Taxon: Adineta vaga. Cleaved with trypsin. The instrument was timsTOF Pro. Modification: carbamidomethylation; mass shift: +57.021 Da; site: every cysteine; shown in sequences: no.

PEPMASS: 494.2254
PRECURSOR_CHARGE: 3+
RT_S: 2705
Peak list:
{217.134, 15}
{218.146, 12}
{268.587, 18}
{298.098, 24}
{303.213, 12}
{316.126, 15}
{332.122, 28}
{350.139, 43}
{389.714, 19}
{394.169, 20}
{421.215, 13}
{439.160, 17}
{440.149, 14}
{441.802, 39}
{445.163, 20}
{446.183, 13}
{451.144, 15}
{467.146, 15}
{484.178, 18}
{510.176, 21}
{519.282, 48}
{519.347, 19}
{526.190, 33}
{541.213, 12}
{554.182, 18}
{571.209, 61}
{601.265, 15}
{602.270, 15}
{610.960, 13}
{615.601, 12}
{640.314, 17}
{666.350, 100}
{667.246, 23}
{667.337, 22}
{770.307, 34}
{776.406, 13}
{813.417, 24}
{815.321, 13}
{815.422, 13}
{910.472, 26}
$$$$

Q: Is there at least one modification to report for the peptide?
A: Nope.

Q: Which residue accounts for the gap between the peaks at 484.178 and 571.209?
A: It works out to 87.031, which fits serine (S) (residue mass 87.032).

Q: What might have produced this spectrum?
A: WCHSPFFSDVAK
Probability correct: 0.99
Not ruled out: nothing close

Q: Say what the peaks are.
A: [(218.146, "y2"), (519.282, "y5"), (666.350, "y6"), (813.417, "y7"), (910.472, "y8"), (484.178, "b3"), (571.209, "b4"), (815.321, "b6")]

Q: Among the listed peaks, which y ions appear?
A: y2, y5, y6, y7 and y8.

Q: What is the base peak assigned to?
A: Ion y6 is the peak at m/z 666.350: the last 6 residues (FSDVAK), charge 1+.

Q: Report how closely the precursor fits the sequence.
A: The calculated m/z comes out at 494.2274, for an error of -4.1 ppm.